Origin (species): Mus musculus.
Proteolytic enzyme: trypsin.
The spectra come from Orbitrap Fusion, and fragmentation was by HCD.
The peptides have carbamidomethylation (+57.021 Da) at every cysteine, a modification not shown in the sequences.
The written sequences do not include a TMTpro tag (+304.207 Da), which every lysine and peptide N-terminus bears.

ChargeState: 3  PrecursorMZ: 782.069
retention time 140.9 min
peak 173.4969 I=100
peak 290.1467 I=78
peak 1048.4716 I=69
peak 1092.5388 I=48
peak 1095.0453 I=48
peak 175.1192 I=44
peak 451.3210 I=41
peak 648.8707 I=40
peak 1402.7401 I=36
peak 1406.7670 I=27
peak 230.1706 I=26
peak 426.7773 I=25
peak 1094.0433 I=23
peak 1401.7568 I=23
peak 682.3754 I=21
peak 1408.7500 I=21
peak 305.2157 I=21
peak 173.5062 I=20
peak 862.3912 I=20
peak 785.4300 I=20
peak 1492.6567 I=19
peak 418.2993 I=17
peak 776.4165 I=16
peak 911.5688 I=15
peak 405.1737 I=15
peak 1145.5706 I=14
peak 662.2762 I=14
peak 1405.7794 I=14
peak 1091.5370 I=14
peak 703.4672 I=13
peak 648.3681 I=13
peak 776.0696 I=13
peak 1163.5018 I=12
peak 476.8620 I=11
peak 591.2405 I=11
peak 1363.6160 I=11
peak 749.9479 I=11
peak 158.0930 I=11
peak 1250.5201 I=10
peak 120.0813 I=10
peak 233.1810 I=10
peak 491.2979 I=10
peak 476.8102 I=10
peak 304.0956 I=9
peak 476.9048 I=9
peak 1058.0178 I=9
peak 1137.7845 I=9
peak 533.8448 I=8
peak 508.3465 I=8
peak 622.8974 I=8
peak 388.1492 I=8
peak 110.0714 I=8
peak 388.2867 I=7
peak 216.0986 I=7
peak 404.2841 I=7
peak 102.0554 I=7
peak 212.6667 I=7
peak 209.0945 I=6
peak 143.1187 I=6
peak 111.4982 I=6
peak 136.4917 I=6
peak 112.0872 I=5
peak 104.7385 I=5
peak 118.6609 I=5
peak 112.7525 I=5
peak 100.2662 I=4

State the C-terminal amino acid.
It is arginine (R).

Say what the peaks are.
175.1192: y1 +R, 290.1467: y2 +D, 405.1737: y3 +D, 591.2405: y5 +GE, 662.2762: y6 +A, 862.3912: y8 +SL, 1048.4716: y9 +W, 1163.5018: y10 +D, 1250.5201: y11 +S, 1363.6160: y12 +L, 1492.6567: y13 +E, 426.7773: b2^2 +KD, 491.2979: b3^2 +E, 648.8707: b6^2 +LSD, 785.4300: b8^2 +WS, 158.0930: y1-NH3, 388.1492: y3-NH3, 776.4165: b8-H2O^2, 776.0696: precursor-H2O^3, 102.0554: immonium E, 112.0872: immonium R-NH3, 305.2157: tag ion

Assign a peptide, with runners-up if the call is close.
1) KDELSDWSLAGEDDR, 0.99

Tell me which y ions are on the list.
y1, y2, y3, y5, y6, y8, y9, y10, y11, y12 and y13.

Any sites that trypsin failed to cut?
1 found, after K1.